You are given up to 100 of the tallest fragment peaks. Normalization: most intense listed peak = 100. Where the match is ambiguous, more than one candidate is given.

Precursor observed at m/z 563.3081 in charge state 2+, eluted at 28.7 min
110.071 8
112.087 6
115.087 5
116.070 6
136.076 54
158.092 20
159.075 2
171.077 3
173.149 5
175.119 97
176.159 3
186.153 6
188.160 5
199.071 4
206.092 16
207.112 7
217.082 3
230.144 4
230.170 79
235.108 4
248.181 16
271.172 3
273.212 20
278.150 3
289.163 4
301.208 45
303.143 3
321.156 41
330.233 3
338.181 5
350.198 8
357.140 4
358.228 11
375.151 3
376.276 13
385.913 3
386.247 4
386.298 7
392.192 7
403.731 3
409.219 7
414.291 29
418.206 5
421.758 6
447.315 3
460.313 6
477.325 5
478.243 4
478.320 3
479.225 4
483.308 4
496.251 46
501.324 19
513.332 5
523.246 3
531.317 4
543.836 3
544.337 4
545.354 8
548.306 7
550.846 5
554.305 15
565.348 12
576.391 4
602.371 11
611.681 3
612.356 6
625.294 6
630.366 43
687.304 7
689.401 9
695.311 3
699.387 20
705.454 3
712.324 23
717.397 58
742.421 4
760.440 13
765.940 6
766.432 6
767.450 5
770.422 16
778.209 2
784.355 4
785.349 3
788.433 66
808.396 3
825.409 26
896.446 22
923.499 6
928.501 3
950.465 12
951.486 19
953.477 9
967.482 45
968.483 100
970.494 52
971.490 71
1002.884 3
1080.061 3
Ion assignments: 175.119 -> y1, 338.181 -> y2, 409.219 -> y3, 496.251 -> y4, 625.294 -> y5, 712.324 -> y6, 825.409 -> y7, 301.208 -> b1, 414.291 -> b2, 501.324 -> b3, 630.366 -> b4, 717.397 -> b5, 788.433 -> b6, 158.092 -> y1-17, 321.156 -> y2-17, 392.192 -> y3-17, 478.243 -> y4-18, 479.225 -> y4-17, 483.308 -> b3-18, 612.356 -> b4-18, 699.387 -> b5-18, 770.422 -> b6-18, 273.212 -> a1, 386.298 -> a2, 602.371 -> a4, 689.401 -> a5, 760.440 -> a6, 554.305 -> prec-18^2+, 159.075 -> int(SA), 199.071 -> int(SE-18), 207.112 -> int(AY-28), 217.082 -> int(SE), 235.108 -> int(AY), 375.151 -> int(SESA), 112.087 -> Imm-R-17, 136.076 -> Imm-Y, 230.170 -> tag ion
Proposed peptide: (tmt)-ALSESAYR (likely) or (tmt)-ALSESYAR (long shot)
The peaks leave doubt about the order of one residue pair.

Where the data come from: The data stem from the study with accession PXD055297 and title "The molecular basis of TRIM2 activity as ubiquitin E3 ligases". Organisms in this study: Homo sapiens and Mus musculus. Conditions of this sample: method: TMT isobaric labelling, high pH reversed-phase fractionation, nanoLC-MS/MS DDA; fraction: fraction 7. Proteins were proteolysed with trypsin. Fragmentation was carried out by HCD.